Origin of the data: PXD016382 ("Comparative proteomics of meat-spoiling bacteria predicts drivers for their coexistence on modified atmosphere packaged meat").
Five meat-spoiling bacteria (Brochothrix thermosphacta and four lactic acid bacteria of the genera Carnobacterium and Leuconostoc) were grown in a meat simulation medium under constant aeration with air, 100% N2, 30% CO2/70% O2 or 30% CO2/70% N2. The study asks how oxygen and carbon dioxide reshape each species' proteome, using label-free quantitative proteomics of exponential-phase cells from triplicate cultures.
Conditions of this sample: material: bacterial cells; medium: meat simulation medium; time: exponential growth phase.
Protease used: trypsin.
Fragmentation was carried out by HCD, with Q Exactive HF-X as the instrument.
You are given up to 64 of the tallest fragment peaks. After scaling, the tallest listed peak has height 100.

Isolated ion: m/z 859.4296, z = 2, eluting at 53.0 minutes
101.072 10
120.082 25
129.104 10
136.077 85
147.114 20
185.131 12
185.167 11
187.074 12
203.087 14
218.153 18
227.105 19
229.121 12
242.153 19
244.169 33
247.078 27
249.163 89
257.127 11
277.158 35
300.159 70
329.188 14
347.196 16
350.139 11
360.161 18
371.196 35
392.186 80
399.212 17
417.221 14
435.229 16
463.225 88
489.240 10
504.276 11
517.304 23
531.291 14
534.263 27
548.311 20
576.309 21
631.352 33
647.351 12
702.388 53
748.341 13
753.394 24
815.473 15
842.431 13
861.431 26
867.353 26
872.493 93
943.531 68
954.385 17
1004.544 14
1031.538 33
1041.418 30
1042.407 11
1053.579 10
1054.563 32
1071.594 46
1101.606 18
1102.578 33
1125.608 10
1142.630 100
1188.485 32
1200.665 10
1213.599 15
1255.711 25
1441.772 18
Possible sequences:
1) MDLQQAGILEDDIEK (prob. 90%)
Modifications: none
Error: +12.0 ppm
Share of listed intensity explained: 12%
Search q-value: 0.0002
Protein: Regulatory protein RecX (recX, A0A9Q3SXF8)
Species: Leuconostoc gasicomitatum
Observed mass: 1716.845 Da
Interpreted peaks:
- y9, 1031.538
- y10, 1102.578
- b2, 247.078
- y7, 861.431
- y1, 147.114
- b3, 360.161
- y11-NH3, 1213.599
- y6, 748.341
- y4, 504.276
- immonium Q, 101.072
- y1-H2O, 129.104